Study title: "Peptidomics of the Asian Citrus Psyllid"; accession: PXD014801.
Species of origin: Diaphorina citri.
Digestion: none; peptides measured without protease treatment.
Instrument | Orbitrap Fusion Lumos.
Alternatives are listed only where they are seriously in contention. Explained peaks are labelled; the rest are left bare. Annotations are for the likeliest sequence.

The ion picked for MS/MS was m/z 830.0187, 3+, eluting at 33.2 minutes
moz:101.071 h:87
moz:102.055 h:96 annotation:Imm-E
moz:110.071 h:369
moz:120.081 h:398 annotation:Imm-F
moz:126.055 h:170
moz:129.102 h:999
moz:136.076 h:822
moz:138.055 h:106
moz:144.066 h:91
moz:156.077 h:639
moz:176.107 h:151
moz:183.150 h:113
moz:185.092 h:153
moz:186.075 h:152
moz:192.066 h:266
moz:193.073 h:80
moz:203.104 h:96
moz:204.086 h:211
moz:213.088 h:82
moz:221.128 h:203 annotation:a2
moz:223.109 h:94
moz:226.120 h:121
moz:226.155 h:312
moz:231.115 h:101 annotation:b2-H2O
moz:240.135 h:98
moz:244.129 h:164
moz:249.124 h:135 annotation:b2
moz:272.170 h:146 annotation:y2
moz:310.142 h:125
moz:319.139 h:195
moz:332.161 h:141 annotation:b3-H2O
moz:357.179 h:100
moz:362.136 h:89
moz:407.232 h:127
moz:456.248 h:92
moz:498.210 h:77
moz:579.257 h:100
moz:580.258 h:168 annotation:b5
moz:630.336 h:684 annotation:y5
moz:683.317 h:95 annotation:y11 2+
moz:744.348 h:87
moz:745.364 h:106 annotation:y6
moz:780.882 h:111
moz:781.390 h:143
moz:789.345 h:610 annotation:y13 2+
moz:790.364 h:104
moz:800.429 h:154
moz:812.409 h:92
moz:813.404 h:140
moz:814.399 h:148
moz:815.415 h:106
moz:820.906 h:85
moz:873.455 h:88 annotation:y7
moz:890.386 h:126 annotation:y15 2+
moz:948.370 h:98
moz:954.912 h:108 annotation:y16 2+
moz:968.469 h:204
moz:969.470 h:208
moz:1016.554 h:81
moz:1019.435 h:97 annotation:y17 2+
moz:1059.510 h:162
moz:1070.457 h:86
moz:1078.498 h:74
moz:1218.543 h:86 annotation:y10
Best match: FTTTEESDPDFDDDKDPFNPR [99%]
Modified residues: none; Formula: C107H150N26O43; Explained intensity: 29%; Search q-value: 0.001; Protein: Uncharacterized protein LOC103515486 (LOC103515486, A0A1S3DC36); Position in protein: 46-66; Taxon: Diaphorina citri; Precursor neutral mass: 2487.034 Da; Stretches of unproven order: F1-T2, S7-D8, P9-D10, P17-N19, P20-R21